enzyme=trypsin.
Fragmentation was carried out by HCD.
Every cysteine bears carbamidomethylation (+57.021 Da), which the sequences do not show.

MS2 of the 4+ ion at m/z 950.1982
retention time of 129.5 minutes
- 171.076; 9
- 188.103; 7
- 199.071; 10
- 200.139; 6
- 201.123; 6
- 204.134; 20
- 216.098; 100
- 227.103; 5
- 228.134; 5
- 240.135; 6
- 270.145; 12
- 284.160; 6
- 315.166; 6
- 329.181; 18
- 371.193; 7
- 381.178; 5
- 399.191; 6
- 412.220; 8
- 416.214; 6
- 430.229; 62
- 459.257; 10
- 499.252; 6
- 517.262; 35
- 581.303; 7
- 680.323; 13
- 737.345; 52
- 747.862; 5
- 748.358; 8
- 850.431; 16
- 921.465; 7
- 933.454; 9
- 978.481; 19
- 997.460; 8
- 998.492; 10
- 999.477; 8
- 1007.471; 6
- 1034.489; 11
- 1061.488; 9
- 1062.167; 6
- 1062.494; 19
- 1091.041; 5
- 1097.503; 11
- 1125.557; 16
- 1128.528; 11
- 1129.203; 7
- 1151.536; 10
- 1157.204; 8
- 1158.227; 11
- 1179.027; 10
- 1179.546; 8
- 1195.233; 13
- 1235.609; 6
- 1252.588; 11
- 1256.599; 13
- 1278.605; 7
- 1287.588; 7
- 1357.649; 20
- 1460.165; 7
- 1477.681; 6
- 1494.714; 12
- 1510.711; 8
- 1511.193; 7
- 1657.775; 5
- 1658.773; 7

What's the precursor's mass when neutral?
3796.764 Da, found by subtracting 1.00728 from the m/z and multiplying the difference by 4.

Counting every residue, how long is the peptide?
It contains 34 residues.

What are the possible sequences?
1. TNLSSLYTSEKAFYAEYTAYHTMFGAIGYSPEGK - confident

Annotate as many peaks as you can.
188.103 → a2+
199.071 → b2-NH3+
200.139 → internal-KA
201.123 → internal-LS
204.134 → y2+
216.098 → b2+
227.103 → internal-PE
228.134 → internal-NL
315.166 → y3-H2O+
329.181 → b3+
399.191 → b4-NH3+
412.220 → y4-H2O+
416.214 → b4+
430.229 → y4+
499.252 → y5-H2O+
517.262 → y5+
680.323 → y6+
737.345 → y7+
747.862 → y14++
748.358 → y14++ iso1
850.431 → y8+
921.465 → y9+
978.481 → y10+
1061.488 → y19++
1062.494 → b19-NH3++
1125.557 → y11+
1157.204 → y31+++
1256.599 → y12+
1287.588 → y23++
1357.649 → y13+
1477.681 → y14-NH3+
1494.714 → y14+
1657.775 → y15+
1658.773 → y15+ iso1

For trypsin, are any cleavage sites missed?
Yes: after K11 (1 in all).

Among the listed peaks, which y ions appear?
y2, y4, y5, y6, y7, y8, y9, y10, y11, y12, y13, y14, y15, y19, y23 and y31.

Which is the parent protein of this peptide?
Type IV fimbrial subunit (pilA, D3K481, Bdellovibrio bacteriovorus), residues 49 to 82.